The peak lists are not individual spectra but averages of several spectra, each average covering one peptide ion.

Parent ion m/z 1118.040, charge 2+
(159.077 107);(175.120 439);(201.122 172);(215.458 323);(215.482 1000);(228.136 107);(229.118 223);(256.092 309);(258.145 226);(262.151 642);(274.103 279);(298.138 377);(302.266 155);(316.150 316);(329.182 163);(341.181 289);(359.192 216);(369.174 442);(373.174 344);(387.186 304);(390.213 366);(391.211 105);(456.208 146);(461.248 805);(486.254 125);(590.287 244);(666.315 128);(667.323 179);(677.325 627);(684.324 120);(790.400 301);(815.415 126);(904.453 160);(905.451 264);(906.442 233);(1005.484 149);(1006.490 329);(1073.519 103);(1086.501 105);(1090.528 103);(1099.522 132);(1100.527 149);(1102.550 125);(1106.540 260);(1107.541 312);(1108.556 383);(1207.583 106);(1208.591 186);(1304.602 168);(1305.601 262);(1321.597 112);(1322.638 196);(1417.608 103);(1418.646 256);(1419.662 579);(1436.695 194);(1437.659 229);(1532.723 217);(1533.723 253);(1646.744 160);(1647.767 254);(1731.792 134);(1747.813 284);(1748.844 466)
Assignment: LDSAIANLN[Deamidated]NTTTN[Deamidated]LSEAQSR (uncertain, 50%); or LDSAIAN[Deamidated]LNNTTTN[Deamidated]LSEAQSR (outside chance, 25%); or LDSAIANLN[Deamidated]N[Deamidated]TTTNLSEAQSR (outside chance, 15%); or LDSAIAN[Deamidated]LNN[Deamidated]TTTNLSEAQSR (outside chance, 5%)
Localization is not certain.
Peak assignments (best match):
ion	m/z
y1	175.120
y2	262.151
y3	390.213
y4	461.248
y5	590.287
y6	677.325
y7	790.400
y8	905.451
y9	1006.490
y10	1107.541
y11	1208.591
y12	1322.638
y13	1437.659
b2	229.118
b3	316.150
b4	387.186
y3-NH3	373.174
y10-NH3	1090.528
y12-H2O	1304.602
y12-NH3	1305.601
y13-H2O	1419.662
y14-H2O	1532.723
y14-NH3	1533.723
y15-H2O	1646.744
y15-NH3	1647.767
b3-H2O	298.138
b4-H2O	369.174
b7-H2O	667.323
a2	201.122
a4	359.192
int. SA	159.077
int. NL	228.136
int. DSA-H2O	256.092
int. DSA	274.103
y3 M+1	391.211
y8 M+1	906.442
y10 M+1	1108.556

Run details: Derived from Escherichia coli. Fragmentation | HCD.